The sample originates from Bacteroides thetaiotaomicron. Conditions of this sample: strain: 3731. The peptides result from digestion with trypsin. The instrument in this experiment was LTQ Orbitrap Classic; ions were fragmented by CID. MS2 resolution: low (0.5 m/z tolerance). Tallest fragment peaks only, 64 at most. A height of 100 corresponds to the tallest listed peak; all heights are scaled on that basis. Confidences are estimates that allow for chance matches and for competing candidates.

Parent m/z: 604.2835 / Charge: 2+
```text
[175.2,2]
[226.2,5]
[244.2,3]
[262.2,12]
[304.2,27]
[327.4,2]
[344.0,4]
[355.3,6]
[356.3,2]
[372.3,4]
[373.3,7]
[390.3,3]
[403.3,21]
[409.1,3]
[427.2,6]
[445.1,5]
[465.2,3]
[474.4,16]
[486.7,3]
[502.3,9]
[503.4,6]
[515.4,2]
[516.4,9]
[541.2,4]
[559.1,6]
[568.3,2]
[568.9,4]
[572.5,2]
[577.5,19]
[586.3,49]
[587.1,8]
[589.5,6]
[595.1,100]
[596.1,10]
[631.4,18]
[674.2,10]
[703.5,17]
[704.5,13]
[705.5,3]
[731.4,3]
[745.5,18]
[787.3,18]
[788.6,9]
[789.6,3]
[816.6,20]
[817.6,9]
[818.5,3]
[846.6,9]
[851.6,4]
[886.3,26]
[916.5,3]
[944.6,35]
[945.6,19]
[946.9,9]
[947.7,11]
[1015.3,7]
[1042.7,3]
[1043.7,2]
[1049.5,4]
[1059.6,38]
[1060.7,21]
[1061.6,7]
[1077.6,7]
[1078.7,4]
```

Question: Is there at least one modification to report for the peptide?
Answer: No, there is none to report.

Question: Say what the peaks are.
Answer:
- y1 +R, 175.2
- y2 +E, 304.2
- y3 +V, 403.3
- y4 +L, 516.4
- y5 +D, 631.4
- y6 +N, 745.5
- y6 2+, 373.3
- y7 +T, 846.6
- y8 +T, 947.7
- y8 2+, 474.4
- b5, 577.5
- p-H2O 2+, 595.1

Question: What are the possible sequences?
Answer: EMTTNDLVER
How sure: 99%

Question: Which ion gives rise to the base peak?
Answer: The m/z 595.1 peak is p-H2O 2+, meaning the whole peptide after loss of water.

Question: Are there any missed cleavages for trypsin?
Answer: It has none.

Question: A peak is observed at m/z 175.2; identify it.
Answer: m/z 175.2, ion y1, the last residue (R), charge 1+.